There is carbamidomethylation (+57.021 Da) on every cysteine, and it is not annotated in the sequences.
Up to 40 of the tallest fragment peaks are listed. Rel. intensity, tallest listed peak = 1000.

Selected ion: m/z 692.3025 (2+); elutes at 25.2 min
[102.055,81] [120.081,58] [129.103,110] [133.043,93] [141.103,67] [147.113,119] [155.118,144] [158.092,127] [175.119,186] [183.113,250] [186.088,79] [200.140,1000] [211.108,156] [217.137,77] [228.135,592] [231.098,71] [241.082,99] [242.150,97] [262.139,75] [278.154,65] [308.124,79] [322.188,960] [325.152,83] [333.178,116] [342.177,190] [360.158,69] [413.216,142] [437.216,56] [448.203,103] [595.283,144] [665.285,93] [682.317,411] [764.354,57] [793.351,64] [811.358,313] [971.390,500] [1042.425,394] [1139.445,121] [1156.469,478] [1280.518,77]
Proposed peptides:
1. NLNACESGTDFR (near certain)
Intensity explained: 79%; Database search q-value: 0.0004; Precursor neutral mass: 1382.590 Da; Specificity: one end was not made by the enzyme; Order not fixed by the main ion series: N1-L2, G8-T9
Interpreted peaks:
175.119  y1+
322.188  y2+
437.216  y3+
595.283  y5+
682.317  y6+
811.358  y7+
971.390  y8+
1042.425  y9+
1156.469  y10+
228.135  b2+
342.177  b3+
413.216  b4+
158.092  y1-NH3+
665.285  y6-NH3+
793.351  y7-H2O+
1139.445  y10-NH3+
211.108  b2-NH3+
325.152  b3-NH3+
200.140  a2+
186.088  internal NA
102.055  imm E
120.081  imm F
133.043  imm C(cam)

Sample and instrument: The protein sample was treated with trypsin for digestion. Ion dissociation was performed by HCD.